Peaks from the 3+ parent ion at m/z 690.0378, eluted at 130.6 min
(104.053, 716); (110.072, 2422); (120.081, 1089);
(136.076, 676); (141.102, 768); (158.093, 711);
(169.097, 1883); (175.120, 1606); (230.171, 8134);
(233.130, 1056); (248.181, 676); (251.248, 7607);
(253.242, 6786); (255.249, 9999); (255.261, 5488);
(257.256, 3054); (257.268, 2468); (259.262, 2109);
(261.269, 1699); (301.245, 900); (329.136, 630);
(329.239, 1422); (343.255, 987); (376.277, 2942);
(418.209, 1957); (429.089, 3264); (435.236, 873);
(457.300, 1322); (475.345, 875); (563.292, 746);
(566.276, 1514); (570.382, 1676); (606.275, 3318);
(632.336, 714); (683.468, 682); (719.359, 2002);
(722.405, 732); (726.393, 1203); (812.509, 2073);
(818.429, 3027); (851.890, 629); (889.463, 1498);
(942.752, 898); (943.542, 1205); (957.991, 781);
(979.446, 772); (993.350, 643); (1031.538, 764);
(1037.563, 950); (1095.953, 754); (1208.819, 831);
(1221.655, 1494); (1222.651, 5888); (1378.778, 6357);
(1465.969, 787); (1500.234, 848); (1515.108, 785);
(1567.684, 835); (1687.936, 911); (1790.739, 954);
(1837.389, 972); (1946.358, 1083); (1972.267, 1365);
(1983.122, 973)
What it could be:
* [TMT6plex]-C[Carbamidomethyl]TDLVAAAPAFSC[Carbamidomethyl]VK[TMT6plex]	highly likely, 90%
Mods: a TMT 6/10/11-plex tag on the N-terminus, carbamidomethylation on C1, carbamidomethylation on C13 and a TMT 6/10/11-plex tag on K15
Calculated monoisotopic mass: 2067.0899 Da
Matched intensity: 21%
Source protein: Serotransferrin (A0A3Q2DRA0)
Residues: 37-51
Organism: Cyprinodon variegatus
Neutral mass: 2067.092 Da
Stretches of unproven order: C1-D3, P9-A10, S12-C13
Labelled peaks:
(104.053, 716) = unknown; (110.072, 2422) = unknown; (120.081, 1089) = immonium F;
(136.076, 676) = unknown; (141.102, 768) = unknown; (158.093, 711) = unknown;
(169.097, 1883) = unknown; (175.120, 1606) = unknown; (230.171, 8134) = intact tag;
(233.130, 1056) = unknown; (248.181, 676) = unknown; (251.248, 7607) = unknown;
(253.242, 6786) = unknown; (255.249, 9999) = unknown; (255.261, 5488) = unknown;
(257.256, 3054) = unknown; (257.268, 2468) = unknown; (259.262, 2109) = unknown;
(261.269, 1699) = unknown; (301.245, 900) = unknown; (329.136, 630) = unknown;
(329.239, 1422) = unknown; (343.255, 987) = unknown; (376.277, 2942) = y1;
(418.209, 1957) = unknown; (429.089, 3264) = unknown; (435.236, 873) = y5++;
(457.300, 1322) = unknown; (475.345, 875) = y2; (563.292, 746) = unknown;
(566.276, 1514) = unknown; (570.382, 1676) = unknown; (606.275, 3318) = b3;
(632.336, 714) = unknown; (683.468, 682) = unknown; (719.359, 2002) = b4;
(722.405, 732) = y4; (726.393, 1203) = unknown; (812.509, 2073) = unknown;
(818.429, 3027) = b5; (851.890, 629) = unknown; (889.463, 1498) = b6;
(942.752, 898) = unknown; (943.542, 1205) = unknown; (957.991, 781) = unknown;
(979.446, 772) = unknown; (993.350, 643) = unknown; (1031.538, 764) = b8;
(1037.563, 950) = y7; (1095.953, 754) = unknown; (1208.819, 831) = unknown;
(1221.655, 1494) = unknown; (1222.651, 5888) = unknown; (1378.778, 6357) = unknown;
(1465.969, 787) = unknown; (1500.234, 848) = unknown; (1515.108, 785) = unknown;
(1567.684, 835) = unknown; (1687.936, 911) = unknown; (1790.739, 954) = unknown;
(1837.389, 972) = unknown; (1946.358, 1083) = unknown; (1972.267, 1365) = unknown;
(1983.122, 973) = unknown

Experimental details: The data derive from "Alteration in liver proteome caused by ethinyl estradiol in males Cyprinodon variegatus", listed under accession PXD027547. The specimen is from Cyprinodon variegatus. The sample: run type: fraction series; material: liver; sex: male; TMT mix: 5 ethinyl estradiol 100 ng/L pools and 5 solvent control (DMSO) pools; time: 7 days exposure. The peptides result from digestion with trypsin. Instrument used: LTQ Orbitrap Elite.